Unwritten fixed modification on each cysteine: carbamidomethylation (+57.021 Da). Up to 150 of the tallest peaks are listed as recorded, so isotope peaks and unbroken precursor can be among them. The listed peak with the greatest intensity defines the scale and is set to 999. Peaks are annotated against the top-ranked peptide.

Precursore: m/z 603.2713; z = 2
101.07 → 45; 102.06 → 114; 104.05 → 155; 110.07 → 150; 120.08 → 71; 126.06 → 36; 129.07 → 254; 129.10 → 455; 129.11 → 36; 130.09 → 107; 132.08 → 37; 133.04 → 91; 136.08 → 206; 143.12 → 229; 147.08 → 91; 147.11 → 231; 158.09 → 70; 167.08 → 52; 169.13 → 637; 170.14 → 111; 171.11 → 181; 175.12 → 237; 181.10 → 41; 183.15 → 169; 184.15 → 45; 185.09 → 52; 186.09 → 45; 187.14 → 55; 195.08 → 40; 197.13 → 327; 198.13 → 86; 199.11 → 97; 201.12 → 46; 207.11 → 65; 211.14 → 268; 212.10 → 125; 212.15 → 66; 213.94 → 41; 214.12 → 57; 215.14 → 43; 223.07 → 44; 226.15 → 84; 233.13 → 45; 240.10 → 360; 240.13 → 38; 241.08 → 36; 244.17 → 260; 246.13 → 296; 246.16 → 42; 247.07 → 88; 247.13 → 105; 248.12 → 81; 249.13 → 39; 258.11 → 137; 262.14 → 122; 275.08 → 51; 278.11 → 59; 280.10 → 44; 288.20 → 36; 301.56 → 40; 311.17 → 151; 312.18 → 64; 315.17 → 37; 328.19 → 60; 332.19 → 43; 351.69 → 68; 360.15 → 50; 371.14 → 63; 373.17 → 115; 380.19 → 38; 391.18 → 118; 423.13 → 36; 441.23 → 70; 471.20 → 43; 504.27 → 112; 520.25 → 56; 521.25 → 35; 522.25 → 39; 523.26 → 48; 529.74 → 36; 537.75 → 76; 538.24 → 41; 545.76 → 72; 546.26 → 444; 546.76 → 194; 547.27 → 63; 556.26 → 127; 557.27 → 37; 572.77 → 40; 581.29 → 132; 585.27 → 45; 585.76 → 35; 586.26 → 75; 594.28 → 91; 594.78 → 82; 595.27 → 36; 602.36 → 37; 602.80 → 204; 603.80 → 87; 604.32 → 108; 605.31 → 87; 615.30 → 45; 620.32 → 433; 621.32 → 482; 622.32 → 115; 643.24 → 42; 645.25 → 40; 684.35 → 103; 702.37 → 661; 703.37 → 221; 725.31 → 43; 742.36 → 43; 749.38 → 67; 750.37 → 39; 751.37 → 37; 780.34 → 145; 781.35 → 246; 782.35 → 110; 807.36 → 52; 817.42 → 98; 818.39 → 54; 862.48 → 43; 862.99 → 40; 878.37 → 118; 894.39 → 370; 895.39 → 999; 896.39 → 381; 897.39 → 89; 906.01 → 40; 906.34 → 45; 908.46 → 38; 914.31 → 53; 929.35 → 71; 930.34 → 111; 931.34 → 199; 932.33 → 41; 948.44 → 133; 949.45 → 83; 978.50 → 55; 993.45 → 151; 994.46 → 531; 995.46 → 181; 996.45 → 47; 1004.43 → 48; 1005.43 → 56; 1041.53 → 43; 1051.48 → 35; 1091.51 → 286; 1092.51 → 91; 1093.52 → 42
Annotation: 702.37 y6 | 129.10 y1-H2O | 240.10 b2-H2O | 147.11 y1 | 703.37 y6 M+1 | 104.05 Imm-M | 258.11 b2 | 948.44 y8 | 262.14 y2 | 391.18 y3 | 373.17 y3-H2O | 102.06 a1 | 504.27 y4 | 130.09 y1-NH3 | 684.35 y6-H2O | 605.31 y5 | 949.45 y8 M+1 | 351.69 y6++ | 371.14 b3-H2O | 101.07 Imm-Q | 529.74 y9-H2O++ | 241.08 b2-NH3
Best candidate: EQMDPTLEDK 99%
PTMs: none; Share of listed intensity explained: 20%; From protein: V-type proton ATPase subunit a (DPMN_026949, A0A9D4RD15); Residues whose order the peaks leave open: E1-Q2, M3-D4

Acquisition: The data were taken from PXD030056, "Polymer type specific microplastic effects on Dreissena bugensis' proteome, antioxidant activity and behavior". Organism(s): Dreissena rostriformis bugensis. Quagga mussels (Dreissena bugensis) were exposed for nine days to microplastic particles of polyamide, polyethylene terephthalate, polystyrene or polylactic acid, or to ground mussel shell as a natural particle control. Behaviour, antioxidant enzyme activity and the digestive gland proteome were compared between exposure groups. The sample: material: digestive gland. The proteins underwent trypsin digestion. Spectra were acquired on Q Exactive HF-X.